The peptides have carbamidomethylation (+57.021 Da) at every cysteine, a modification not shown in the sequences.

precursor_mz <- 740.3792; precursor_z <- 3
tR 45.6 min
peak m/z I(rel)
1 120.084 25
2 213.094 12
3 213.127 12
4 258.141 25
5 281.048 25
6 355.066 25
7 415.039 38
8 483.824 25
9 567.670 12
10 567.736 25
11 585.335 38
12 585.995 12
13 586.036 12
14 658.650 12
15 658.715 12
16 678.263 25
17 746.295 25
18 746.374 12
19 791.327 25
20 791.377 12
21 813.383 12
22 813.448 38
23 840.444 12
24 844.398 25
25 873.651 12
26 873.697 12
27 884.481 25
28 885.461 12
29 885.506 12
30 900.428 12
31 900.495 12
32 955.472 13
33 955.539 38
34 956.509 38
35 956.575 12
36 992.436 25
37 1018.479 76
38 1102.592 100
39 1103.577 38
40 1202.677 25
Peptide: M(+15.99)CVAEALLNVFAADIPALER - 90%
Modifications: oxidation on M1; Chemical formula: C97H159N25O30S2; Precursor mass error: +1.4 ppm; Bond coverage: 8 of 19; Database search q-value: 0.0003; Residues whose order the peaks leave open: M1-A6, L8-N9, D14-I15, P16-R20
What each peak is: 585.34 y5+; 678.26 b6+; 791.33 b7+; 813.45 y7+; 884.48 y8+; 955.54 y9+; 1018.48 b9+; 1102.59 y10+

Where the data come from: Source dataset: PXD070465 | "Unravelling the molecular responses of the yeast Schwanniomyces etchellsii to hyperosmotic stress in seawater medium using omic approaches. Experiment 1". Sample conditions: organism: Schwanniomyces etchellsii; strain: CECT 11406; material: yeast cells. enzyme=trypsin. The instrument used was TripleTOF 6600+.